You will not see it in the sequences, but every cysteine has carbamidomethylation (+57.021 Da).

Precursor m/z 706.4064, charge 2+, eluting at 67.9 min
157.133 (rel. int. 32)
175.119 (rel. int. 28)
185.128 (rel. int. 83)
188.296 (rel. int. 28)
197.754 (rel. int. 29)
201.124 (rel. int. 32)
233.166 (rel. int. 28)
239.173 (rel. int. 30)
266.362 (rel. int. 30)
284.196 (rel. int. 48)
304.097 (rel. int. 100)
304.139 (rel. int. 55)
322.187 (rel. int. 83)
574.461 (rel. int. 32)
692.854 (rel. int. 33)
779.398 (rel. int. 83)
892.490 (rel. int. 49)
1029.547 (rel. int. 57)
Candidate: IAVVHILQTDFR [almost certain]
Modified residues: none
Elemental formula: C65H106N18O17
Share of listed intensity explained: 54%
Bonds covered: 7 of 11
Source protein: SPRY domain-containing protein 4 (SPRYD4, A0AAA9TJJ2)
Position in protein: 170-181
Order taken from the database: I1-A2, L7-D10
Ions assigned:
mz,ion
157.133,a2
175.119,y1
185.128,b2
284.196,b3
322.187,y2
779.398,y6
892.490,y7
1029.547,y8

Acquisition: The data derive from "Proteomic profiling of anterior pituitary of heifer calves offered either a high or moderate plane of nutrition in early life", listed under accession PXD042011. Organism: Bos taurus. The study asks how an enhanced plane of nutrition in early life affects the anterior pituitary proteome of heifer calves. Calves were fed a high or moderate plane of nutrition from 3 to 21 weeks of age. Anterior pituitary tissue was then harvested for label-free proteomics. Sample details: material: anterior pituitary; time: 21 weeks of age. The digest was prepared with trypsin. The fragmentation method was HCD, and the measurements were made on Q Exactive HF.